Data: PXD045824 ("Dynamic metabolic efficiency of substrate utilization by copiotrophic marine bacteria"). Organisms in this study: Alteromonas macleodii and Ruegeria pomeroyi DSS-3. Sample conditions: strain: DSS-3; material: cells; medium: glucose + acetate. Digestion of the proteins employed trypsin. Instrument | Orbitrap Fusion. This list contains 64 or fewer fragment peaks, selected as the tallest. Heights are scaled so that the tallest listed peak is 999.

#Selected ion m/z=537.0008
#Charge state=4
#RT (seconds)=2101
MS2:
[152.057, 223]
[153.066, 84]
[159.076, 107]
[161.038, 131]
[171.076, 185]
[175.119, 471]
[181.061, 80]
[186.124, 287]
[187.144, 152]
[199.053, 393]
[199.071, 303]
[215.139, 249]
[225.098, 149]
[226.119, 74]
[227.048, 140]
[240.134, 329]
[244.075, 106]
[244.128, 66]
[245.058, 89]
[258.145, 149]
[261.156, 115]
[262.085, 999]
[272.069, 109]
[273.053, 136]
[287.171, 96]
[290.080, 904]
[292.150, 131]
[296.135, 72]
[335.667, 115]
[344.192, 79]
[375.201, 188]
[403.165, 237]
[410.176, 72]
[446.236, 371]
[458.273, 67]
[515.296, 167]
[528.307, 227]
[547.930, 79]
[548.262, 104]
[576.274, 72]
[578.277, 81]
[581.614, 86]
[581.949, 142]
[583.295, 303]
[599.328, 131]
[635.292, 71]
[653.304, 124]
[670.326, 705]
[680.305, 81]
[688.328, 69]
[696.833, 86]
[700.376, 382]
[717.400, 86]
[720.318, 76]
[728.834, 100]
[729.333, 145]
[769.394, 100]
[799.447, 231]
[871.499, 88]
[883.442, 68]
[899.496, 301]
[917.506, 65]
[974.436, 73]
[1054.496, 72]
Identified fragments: 261.156 y2, 375.201 y3, 446.236 y4, 583.295 y5, 292.150 y5^2+, 670.326 y6, 335.667 y6^2+, 769.394 y7, 883.442 y8, 1054.496 y10, 578.277 y11^2+, 728.834 y14^2+, 547.930 y16^3+, 581.614 y17^3+, 290.080 b2, 403.165 b3, 244.128 y2-NH3, 653.304 y6-NH3, 696.833 y14-CH4SO^2+, 720.318 y14-NH3^2+, 272.069 b2-H2O, 262.085 a2, 159.076 internal-TG, 186.124 internal-GK, 187.144 internal-LT-CO, 215.139 internal-LT, 225.098 internal-SH, 287.171 internal-TGK, 296.135 internal-SHA, 344.192 internal-TGKG, 410.176 internal-SHAN, 548.262 y16^3+ iso1, 581.949 y17^3+ iso1, 729.333 y14^2+ iso1
Top hit: C[Carbamidomethyl]ELTGKGPM[Oxidation]TGNNVSHANNK (confident, 99%)
Mods: carbamidomethylation on C1 and oxidation on M9
Precursor mass error: +0.1 ppm
Explained intensity: 57%
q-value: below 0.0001
Species: Ruegeria pomeroyi